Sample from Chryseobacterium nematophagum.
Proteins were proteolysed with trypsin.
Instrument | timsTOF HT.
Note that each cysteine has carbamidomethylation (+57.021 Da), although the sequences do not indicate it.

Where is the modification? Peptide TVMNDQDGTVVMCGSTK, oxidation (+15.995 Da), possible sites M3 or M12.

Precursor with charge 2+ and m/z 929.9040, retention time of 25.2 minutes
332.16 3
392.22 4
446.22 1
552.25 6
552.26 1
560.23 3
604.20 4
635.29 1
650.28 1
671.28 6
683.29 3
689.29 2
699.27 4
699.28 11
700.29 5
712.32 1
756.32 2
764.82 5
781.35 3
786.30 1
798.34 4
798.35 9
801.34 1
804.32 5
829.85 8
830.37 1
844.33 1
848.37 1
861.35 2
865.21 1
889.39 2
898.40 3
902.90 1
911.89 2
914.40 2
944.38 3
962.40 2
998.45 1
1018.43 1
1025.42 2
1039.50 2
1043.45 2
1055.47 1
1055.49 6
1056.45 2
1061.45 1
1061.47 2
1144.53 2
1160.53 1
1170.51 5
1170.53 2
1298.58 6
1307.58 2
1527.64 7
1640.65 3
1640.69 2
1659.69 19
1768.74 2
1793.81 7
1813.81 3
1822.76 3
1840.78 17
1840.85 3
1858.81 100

The modification is placed on M12, which gives TVMNDQDGTVVM[Oxidation]CGSTK. The ion evidence from y6 at 699.28, y7 at 798.35 and y14 at 1527.64 matches a modified M12 and not a modification on M3.

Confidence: 99%
Peak assignments: {"332.16": "b3", "392.22": "y4", "552.25": "y5", "635.29": "y6-CH4SO", "671.28": "b6-H2O", "689.29": "b6", "699.28": "y6", "786.30": "b7-H2O", "798.35": "y7", "804.32": "b7", "829.85": "y15 2+", "844.33": "b8-NH3", "861.35": "b8", "944.38": "b9-H2O", "962.40": "b9", "998.45": "y9", "1043.45": "b10-H2O", "1055.49": "y10", "1061.45": "b10", "1160.53": "b11", "1170.51": "y11", "1298.58": "y12", "1307.58": "b12", "1527.64": "y14", "1640.65": "y15-H2O", "1858.81": "precursor"}